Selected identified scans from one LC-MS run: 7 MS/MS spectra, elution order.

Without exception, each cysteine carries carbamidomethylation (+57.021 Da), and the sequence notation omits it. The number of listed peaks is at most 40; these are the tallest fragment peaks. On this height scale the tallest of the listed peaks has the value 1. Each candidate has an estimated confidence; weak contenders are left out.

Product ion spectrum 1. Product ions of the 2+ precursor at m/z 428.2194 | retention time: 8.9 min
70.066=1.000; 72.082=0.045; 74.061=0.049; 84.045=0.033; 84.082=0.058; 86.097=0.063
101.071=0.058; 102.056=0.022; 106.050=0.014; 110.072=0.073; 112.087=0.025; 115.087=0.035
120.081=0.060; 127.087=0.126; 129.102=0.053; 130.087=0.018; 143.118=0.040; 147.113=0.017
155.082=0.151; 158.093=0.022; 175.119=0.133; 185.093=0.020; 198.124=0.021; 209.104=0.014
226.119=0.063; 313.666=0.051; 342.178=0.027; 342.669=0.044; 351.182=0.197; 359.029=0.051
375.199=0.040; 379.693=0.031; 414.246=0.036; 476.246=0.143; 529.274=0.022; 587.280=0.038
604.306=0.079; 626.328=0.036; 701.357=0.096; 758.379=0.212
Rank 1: GATPDAAPR
Conf.: 0.98
Modified residues: none
Chemical formula: C35H58N12O13
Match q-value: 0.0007
Precursor neutral mass: 854.424 Da
Order not shown by the fragments: G1-T3, A6-P8
Labelled peaks: 70.066 -> Imm-P | 74.061 -> Imm-T | 101.071 -> a2 | 112.087 -> Imm-R-NH3 | 158.093 -> y1-NH3 | 175.119 -> y1 | 313.666 -> y6++ | 414.246 -> y4 | 529.274 -> y5 | 626.328 -> y6

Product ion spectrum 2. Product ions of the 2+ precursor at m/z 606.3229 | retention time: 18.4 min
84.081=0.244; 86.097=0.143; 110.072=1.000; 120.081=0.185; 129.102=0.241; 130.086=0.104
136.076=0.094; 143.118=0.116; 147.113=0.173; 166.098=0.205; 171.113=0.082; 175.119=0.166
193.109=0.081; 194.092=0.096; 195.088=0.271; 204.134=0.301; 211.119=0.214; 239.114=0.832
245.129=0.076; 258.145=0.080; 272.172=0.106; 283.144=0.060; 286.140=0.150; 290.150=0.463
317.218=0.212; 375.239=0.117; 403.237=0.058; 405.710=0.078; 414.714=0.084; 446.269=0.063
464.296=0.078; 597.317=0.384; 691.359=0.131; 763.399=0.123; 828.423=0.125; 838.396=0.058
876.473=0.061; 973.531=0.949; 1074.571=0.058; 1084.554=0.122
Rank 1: HTPLSTETAVR
Conf.: 0.99
Modified residues: none
Chemical formula: C51H86N16O18
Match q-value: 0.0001
Precursor neutral mass: 1210.631 Da
Order not shown by the fragments: S5-E7, T8-V10
Labelled peaks: 86.097 -> Imm-L/I | 110.072 -> Imm-H | 143.118 -> internal-AV-CO | 171.113 -> internal-AV | 175.119 -> y1 | 211.119 -> a2 | 239.114 -> b2 | 446.269 -> y4 | 597.317 -> prec-H2O++ | 763.399 -> y7 | 876.473 -> y8 | 973.531 -> y9 | 1074.571 -> y10

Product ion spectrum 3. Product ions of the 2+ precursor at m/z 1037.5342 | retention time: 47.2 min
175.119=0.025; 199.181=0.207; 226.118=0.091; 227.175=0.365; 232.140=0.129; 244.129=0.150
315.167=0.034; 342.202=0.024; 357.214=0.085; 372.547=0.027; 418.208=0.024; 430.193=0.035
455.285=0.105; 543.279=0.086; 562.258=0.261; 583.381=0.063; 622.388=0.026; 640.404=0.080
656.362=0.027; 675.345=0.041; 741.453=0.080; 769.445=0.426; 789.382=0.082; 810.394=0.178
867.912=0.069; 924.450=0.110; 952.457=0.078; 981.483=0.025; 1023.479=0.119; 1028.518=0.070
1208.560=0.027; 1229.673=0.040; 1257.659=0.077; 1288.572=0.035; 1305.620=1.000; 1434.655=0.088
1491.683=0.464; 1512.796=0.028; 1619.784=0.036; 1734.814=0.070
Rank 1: LLLDKGEPGQAYNIGSGEGR
Conf.: 0.99
Modified residues: none
Chemical formula: C89H144N26O31
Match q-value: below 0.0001
Precursor neutral mass: 2073.054 Da
Order not shown by the fragments: G9-Q10, G15-S16, G17-E18
Labelled peaks: 175.119 -> y1 | 199.181 -> a2 | 227.175 -> b2 | 232.140 -> y2 | 244.129 -> internal-DK | 315.167 -> internal-KGE | 342.202 -> internal-LLD | 357.214 -> internal-LDK | 418.208 -> y4 | 430.193 -> internal-DKGE | 455.285 -> b4 | 562.258 -> y6 | 583.381 -> b5 | 622.388 -> b6-H2O | 640.404 -> b6 | 675.345 -> y7 | 741.453 -> a7 | 769.445 -> b7 | 789.382 -> y8 | 810.394 -> y16++ | 867.912 -> y17++ | 924.450 -> y18++ | 952.457 -> y9 | 1023.479 -> y10 | 1028.518 -> prec-H2O++ | 1208.560 -> y12 | 1288.572 -> y13-NH3 | 1305.620 -> y13 | 1434.655 -> y14 | 1491.683 -> y15 | 1512.796 -> b14 | 1619.784 -> y16 | 1734.814 -> y17

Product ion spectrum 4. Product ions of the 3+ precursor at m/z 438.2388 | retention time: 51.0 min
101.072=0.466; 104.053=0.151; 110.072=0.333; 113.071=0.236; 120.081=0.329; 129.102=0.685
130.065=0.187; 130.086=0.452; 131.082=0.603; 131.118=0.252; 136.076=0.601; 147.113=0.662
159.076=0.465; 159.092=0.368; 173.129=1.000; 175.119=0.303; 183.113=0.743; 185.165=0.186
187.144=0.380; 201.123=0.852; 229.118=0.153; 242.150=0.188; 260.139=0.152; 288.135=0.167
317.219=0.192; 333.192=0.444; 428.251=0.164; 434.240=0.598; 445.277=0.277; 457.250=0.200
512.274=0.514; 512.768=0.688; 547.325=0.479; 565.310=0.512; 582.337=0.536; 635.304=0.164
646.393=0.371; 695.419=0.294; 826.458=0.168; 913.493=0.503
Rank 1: ASIQSMLHQGLK
Conf.: 0.99
Modified residues: none
Chemical formula: C56H97N17O17S
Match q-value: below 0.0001
Precursor neutral mass: 1311.695 Da
Order not shown by the fragments: A1-S2, I3-Q4, G10-L11
Labelled peaks: 101.072 -> Imm-Q | 104.053 -> Imm-M | 110.072 -> Imm-H | 129.102 -> y1-H2O | 130.086 -> y1-NH3 | 131.082 -> a2 | 147.113 -> y1 | 159.076 -> b2 | 173.129 -> internal-SI-CO | 183.113 -> internal-SI-H2O | 201.123 -> internal-SI | 242.150 -> internal-IQ | 317.219 -> y3 | 428.251 -> y4-NH3 | 445.277 -> y4 | 457.250 -> y8++ | 512.274 -> y9-H2O++ | 512.768 -> y9-NH3++ | 565.310 -> y5-NH3 | 582.337 -> y5 | 695.419 -> y6 | 826.458 -> y7 | 913.493 -> y8

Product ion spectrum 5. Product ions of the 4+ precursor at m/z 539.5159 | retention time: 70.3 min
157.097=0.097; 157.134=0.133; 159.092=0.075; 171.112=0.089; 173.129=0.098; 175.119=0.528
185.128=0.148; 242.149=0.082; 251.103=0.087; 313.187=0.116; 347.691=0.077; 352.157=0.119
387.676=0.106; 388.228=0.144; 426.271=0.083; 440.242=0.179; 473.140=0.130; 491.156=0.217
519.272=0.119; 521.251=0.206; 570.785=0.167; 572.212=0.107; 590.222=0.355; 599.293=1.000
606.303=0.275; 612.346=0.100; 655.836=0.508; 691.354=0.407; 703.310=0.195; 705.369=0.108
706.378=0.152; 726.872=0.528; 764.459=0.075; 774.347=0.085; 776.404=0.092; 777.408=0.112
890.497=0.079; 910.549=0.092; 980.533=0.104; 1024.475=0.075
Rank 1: CGSADVLAALGVSMERPHER
Conf.: 0.99
Modified residues: only the fixed ones
Chemical formula: C88H147N29O30S2
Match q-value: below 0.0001
Precursor neutral mass: 2154.034 Da
Order not shown by the fragments: C1-D5, S13-E15, R16-E19
Labelled peaks: 157.097 -> internal-GV | 157.134 -> internal-LA-CO | 171.112 -> internal-LG | 175.119 -> y1 | 185.128 -> internal-LA | 242.149 -> internal-ALG | 313.187 -> internal-AALG | 347.691 -> y5++ | 473.140 -> b5-H2O | 491.156 -> b5 | 521.251 -> y8++ | 570.785 -> y9++ | 572.212 -> b6-H2O | 590.222 -> b6 | 599.293 -> y10++ | 655.836 -> y11++ | 691.354 -> y12++ | 703.310 -> b7 | 726.872 -> y13++ | 774.347 -> b8

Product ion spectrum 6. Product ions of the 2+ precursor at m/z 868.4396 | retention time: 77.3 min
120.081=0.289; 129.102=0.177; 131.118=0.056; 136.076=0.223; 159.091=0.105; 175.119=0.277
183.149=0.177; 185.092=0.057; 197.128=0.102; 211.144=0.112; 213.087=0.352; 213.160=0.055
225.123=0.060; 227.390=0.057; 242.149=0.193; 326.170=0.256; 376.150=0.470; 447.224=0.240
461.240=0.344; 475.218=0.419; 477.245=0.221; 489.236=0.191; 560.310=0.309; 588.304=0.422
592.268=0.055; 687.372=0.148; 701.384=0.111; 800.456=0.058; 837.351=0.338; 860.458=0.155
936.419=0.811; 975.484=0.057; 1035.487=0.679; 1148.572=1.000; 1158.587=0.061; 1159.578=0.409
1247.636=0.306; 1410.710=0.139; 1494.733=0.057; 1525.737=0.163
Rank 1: LPDYVLVVNMDNSTR
Conf.: 0.99
Modified residues: none
Chemical formula: C75H122N20O25S
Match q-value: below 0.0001
Precursor neutral mass: 1734.865 Da
Order not shown by the fragments: L1-P2, N9-M10, N12-T14
Labelled peaks: 136.076 -> Imm-Y | 175.119 -> y1 | 183.149 -> a2 | 185.092 -> internal-PD-CO | 211.144 -> b2 | 213.087 -> internal-PD | 213.160 -> internal-VL | 326.170 -> b3 | 376.150 -> internal-PDY | 461.240 -> a4 | 475.218 -> internal-PDYV | 477.245 -> y4 | 489.236 -> b4 | 560.310 -> a5 | 588.304 -> b5 | 592.268 -> y5 | 687.372 -> internal-PDYVLV | 701.384 -> b6 | 800.456 -> b7 | 837.351 -> y7 | 936.419 -> y8 | 1035.487 -> y9 | 1148.572 -> y10 | 1247.636 -> y11 | 1410.710 -> y12 | 1525.737 -> y13

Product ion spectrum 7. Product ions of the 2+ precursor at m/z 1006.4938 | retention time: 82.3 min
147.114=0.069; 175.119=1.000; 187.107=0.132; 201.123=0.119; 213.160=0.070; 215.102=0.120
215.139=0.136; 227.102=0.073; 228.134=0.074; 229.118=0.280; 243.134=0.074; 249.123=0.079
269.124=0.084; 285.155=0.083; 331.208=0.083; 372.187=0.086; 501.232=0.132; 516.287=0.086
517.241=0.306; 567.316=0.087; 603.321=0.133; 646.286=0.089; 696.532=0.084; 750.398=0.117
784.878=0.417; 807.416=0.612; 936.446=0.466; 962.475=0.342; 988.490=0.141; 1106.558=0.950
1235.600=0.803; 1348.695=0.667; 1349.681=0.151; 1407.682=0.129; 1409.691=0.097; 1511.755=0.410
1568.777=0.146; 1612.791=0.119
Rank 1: DVGGATYLEGLEGFSGQGVR
Conf.: 0.99
Modified residues: none
Chemical formula: C87H134N24O31
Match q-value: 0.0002
Precursor neutral mass: 2010.973 Da
Order not shown by the fragments: D1-V2, G3-A5, G10-L11, G16-Q17, G18-V19
Labelled peaks: 175.119 -> y1 | 187.107 -> a2 | 215.102 -> b2 | 215.139 -> internal-LE-CO | 243.134 -> internal-LE | 285.155 -> internal-QGV | 331.208 -> y3 | 501.232 -> b6 | 516.287 -> y5 | 603.321 -> y6 | 646.286 -> b7-H2O | 750.398 -> y7 | 807.416 -> y8 | 936.446 -> y9 | 1106.558 -> y11 | 1235.600 -> y12 | 1348.695 -> y13 | 1511.755 -> y14 | 1612.791 -> y15

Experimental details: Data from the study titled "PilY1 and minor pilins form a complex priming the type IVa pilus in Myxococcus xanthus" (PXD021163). Organism: Myxococcus xanthus DK 1622. Sample details: strain: DK1622 derivative. Enzyme used for proteolysis: trypsin. The instrument was Q Exactive.